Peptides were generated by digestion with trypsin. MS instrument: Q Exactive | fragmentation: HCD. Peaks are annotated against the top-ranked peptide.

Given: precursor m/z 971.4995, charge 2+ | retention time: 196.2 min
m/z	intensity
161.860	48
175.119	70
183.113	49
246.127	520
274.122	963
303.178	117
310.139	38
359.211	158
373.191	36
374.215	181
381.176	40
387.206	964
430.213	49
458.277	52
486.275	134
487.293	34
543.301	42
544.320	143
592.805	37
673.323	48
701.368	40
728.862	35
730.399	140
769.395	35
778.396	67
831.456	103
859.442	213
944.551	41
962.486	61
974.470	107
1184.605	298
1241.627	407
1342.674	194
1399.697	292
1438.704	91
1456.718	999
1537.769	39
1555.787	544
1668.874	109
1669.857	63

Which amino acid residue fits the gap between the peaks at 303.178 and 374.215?
Subtraction gives 71.037, which matches the residue mass of alanine (A) (71.037).

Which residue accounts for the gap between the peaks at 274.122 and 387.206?
With a residue mass of 113.084, leucine or isoleucine (L/I) matches the gap of 113.084.

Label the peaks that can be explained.
ion	m/z
y1	175.119
y3	303.178
y4	374.215
y5	487.293
y6	544.320
y7	730.399
y8	859.442
y9	974.470
y11	1184.605
y11++	592.805
y12	1241.627
y13	1342.674
y14	1399.697
y15	1456.718
y15++	728.862
y16	1555.787
y16++	778.396
y17	1668.874
b2	274.122
b3	387.206
b4	486.275
b5	543.301
b7	701.368
y15-H2O	1438.704
y16-H2O	1537.769
y16-H2O++	769.395
a2	246.127
a3	359.211
a4	458.277
precursor-H2O++	962.486

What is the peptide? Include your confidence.
C(+57.02)LIVGGTGPLDEWGIAGAR
Match confidence: secure

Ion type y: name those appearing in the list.
y1, y3, y4, y5, y6, y7, y8, y9, y11, y12, y13, y14, y15, y16 and y17.

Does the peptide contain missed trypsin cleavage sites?
None.

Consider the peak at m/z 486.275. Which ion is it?
The peak at m/z 486.275 is b4: the first 4 residues (CLIV), charge 1+.

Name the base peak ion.
The m/z 1456.718 peak is y15, meaning the last 15 residues (GGTGPLDEWGIAGAR), charge 1+.